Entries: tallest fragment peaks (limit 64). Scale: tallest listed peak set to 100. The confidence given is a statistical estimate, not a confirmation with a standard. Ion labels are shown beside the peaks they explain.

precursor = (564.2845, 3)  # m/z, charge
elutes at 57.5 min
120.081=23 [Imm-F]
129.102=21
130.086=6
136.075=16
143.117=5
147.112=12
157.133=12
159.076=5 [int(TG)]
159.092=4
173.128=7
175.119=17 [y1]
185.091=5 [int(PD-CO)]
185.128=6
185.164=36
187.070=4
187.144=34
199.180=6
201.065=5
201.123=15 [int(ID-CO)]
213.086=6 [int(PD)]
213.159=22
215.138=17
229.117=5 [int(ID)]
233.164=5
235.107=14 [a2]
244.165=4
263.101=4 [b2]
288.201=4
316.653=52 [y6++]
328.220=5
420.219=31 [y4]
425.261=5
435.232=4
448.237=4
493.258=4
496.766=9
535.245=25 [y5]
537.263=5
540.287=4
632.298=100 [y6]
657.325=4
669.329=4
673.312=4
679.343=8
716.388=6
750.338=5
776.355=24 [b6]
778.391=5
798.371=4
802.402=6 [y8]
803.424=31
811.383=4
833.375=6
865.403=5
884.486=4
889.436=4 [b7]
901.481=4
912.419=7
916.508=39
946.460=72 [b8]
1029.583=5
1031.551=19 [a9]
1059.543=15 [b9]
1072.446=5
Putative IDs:
1. FDREIDIGIPDSTGR	99%
Molecular formula: C72H115N21O26
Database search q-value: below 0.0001
Protein's organism: Nasonia vitripennis
Observed mass: 1689.832 Da
Residues whose order the peaks leave open: F1-D2, R3-D6, S12-G14

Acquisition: The sample was sourced from Nasonia vitripennis. Enzymatic digestion was performed using trypsin. The instrument used was Q Exactive HF.